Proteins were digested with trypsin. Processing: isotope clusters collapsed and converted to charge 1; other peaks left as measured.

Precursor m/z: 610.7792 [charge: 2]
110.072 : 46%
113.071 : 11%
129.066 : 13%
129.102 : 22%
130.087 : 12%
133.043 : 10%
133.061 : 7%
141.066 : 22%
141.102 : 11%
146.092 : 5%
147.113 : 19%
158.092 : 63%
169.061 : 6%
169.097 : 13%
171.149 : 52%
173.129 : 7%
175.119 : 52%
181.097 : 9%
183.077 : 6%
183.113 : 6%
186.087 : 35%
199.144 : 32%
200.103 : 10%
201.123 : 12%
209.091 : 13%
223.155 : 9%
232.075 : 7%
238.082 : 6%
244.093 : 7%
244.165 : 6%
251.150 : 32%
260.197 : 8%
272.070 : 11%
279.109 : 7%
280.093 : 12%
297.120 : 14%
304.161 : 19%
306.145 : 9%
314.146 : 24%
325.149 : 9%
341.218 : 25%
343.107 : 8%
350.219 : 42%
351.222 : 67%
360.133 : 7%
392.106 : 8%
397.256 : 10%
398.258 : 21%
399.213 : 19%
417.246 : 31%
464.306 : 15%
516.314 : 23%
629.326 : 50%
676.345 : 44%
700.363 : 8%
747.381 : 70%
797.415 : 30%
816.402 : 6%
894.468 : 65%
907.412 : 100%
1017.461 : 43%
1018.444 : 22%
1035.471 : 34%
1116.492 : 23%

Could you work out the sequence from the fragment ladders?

From precursor m/z 610.7792 and charge 2+, the neutral mass comes to 1219.544 Da.

y ladder as read from the C-terminus, with water plus a proton (19.018) as the base:
y1 175.119: +156.101 = R
y2 304.161: +129.042 = E
y3 417.246: +113.085 = L/I
y4 516.314: +99.068 = V
y5 676.345: +160.031 = C(+57.02)
y6 747.381: +71.036 = A
y7 907.412: +160.031 = C(+57.02)
y8 1035.471: +128.059 = Q
Step from the last y ion to MH+: 185.08 = a mass that would fit A + N, or G + Q

b-ion series, N-terminus onward, starting at 1.007 (a proton):
b2 186.087: +185.080 = a mass that would fit A + N, or G + Q
b3 314.146: +128.059 = Q

From these steps alone: (185.080 Da)QC(+57.02)AC(+57.02)VLER. Any L could be I.

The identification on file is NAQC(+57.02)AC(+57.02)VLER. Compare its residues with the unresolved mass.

185.080 = NA (calculated 185.080)
The whole peptide comes to 1219.544 Da, against 1219.544 measured.

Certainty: 99%
Labelled peaks: y(7) = 907.412, y(6) = 747.381, a(2) = 158.092, y(1) = 175.119, y(5) = 676.345, y(8)-H2O = 1017.461, b(2) = 186.087, y(8) = 1035.471, y(3) = 417.246, b(3) = 314.146, y(4) = 516.314, y(8)-NH3 = 1018.444, y(2) = 304.161, b(3)-NH3 = 297.120, immonium C(cam) = 133.043, int. AQ = 200.103, int. C(+57.02)AC(+57.02) = 392.106, int. C(+57.02)A = 232.075, int. AQC(+57.02) = 360.133, b(2)-NH3 = 169.061